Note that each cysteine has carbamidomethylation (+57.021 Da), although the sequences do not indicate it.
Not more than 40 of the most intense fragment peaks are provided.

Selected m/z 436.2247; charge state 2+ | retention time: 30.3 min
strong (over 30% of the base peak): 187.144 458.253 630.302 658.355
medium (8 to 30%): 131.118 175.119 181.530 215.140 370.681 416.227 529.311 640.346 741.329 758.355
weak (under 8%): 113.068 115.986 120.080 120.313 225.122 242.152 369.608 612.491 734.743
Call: LQGDPWR, 99%
PTMs: none | Molecular formula: C39H58N12O11 | Intensity explained: 49% | Backbone bonds with an ion: 4 of 6 | Species: Homo sapiens | Stretches of unproven order: G3-D4, P5-W6
Peak labels: {"y(1)": 175.119, "b(2)-NH3": 225.122, "b(2)": 242.152, "y(6)-H2O++": 370.681, "y(3)": 458.253, "y(5)": 630.302, "y(6)-NH3": 741.329, "y(6)": 758.355}

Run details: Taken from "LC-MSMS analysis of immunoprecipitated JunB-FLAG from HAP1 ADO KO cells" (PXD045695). The sample derives from Homo sapiens. Recorded for this sample: strain: HAP1; material: cells; genotype: ADO knockout, transfected with JUNB-FLAG plasmid; health: chronic myelogenous leukemia derived cell line; treatment: non-targeting control siRNA; dose: 25 nM siRNA; medium: IMDM; extract: JUNB-FLAG immunoprecipitation (Flag-Trap), Arg-C digest. Instrument used: Orbitrap Eclipse. Fragmentation used: HCD.